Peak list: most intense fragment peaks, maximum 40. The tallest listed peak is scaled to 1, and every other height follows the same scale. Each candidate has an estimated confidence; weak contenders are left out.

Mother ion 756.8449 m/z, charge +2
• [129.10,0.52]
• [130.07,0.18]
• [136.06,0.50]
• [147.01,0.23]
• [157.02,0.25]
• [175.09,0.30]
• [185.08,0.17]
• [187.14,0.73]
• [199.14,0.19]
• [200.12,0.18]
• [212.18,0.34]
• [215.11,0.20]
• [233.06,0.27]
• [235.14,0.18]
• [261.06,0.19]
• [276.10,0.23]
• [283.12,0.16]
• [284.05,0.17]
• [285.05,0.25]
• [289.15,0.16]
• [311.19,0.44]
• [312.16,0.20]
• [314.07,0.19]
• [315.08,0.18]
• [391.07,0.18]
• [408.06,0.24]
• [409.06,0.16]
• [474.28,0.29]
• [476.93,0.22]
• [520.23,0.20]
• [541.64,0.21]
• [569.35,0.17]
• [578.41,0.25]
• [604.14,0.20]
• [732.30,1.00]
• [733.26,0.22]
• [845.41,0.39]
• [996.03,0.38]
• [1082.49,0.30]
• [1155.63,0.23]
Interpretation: Y(+79.97)NPNVLPVQCTGK [0.98]
Matched intensity: 29%
Protein: Sodium/potassium-transporting ATPase subunit beta-1 (Atp1b1, P07340)
Location: 205-217
Protein's organism: Rattus norvegicus
Stretches of unproven order: Y1-N2, P3-V5, P7-Q9, C10-G12
Interpreted peaks:
y1	147.01
y4	408.06
y7	732.30
y8	845.41
y11	1155.63
y11^2	578.41
y1-18	129.10
y4-17	391.07
y7+i	733.26

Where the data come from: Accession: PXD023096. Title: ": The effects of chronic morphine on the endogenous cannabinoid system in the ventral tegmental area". The origin of the sample is Rattus norvegicus. Experimental condition: strain: Sprague Dawley; material: ventral tegmental area tissue; extract: RIPA lysate, SDS-PAGE in-gel trypsin digest. Note that the instrument was Orbitrap Fusion Lumos. The fragment scans are low resolution (about ±0.5 m/z).